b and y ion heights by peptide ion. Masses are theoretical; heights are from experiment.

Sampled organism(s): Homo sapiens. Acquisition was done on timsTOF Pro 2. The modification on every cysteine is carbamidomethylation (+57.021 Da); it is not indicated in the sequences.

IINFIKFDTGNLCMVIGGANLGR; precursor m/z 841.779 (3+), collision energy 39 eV
227.175=6 "b2"
232.140=7 "y2"
265.656=11 "y5++"
341.218=12 "b3"
379.219=15 "y8++"
459.267=21 "y4"
488.287=15 "b4"
494.274=3 "y10++"
530.305=15 "y5"
587.326=26 "y6"
601.371=6 "b5"
632.340=3 "b11++"
644.347=100 "y7"
688.882=22 "b12++"
757.432=39 "y8"
768.898=3 "b13++"
856.500=18 "y9"
883.952=12 "b15++"
961.982=8 "y18++"
987.540=26 "y10"
991.561=6 "b8"
997.516=14 "b18++"
1033.034=6 "b19++"
1092.609=3 "b9"
1146.598=14 "b21++"
1147.571=12 "y11"
1149.080=27 "y21++"
1149.630=3 "b10"
1260.655=3 "y12"
1263.673=12 "b11"
1376.757=11 "b12"

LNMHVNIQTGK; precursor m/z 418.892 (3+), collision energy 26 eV
305.182=64 "y3"
448.751=43 "y8++"
496.234=30 "b4"
546.325=40 "y5"
595.302=12 "b5"
660.367=100 "y6"
709.345=26 "b6"
759.436=44 "y7"

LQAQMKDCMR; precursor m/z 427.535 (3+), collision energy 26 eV
242.150=7 "b2"
441.246=17 "b4"
466.190=63 "y3"
484.709=26 "y7++"
488.223=25 "b8++"
520.228=17 "y8++"
581.217=43 "y4"
584.257=18 "y9++"
709.312=83 "y5"
840.352=100 "y6"
968.411=35 "y7"
1039.448=8 "y8"

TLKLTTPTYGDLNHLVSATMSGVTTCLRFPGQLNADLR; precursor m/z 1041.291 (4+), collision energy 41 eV
288.203=66 "y2"
343.234=54 "b3"
456.318=14 "b4"
658.413=77 "b6"
701.394=61 "y6"
778.409=35 "b14++"
884.486=57 "b16++"
928.002=100 "b17++"
930.991=13 "y16++"
963.520=14 "b18++"
983.527=49 "y9"
1068.538=30 "y19++"
1119.062=33 "y20++"
1304.710=13 "b12"

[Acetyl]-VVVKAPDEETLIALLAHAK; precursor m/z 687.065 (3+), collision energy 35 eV
270.169=76 "y5++"
355.209=41 "y3"
426.246=38 "y4"
475.313=26 "y9++"
539.330=80 "y5"
539.355=21 "b5"
612.330=10 "b11++"
652.414=100 "y6"
654.880=24 "y12++"
723.451=41 "y7"
760.920=12 "y14++"
796.438=34 "y15++"
836.535=52 "y8"
860.486=40 "y16++"
910.020=38 "y17++"
1050.667=20 "y10"
1179.710=21 "y11"
1520.832=19 "y14"
1591.869=25 "y15"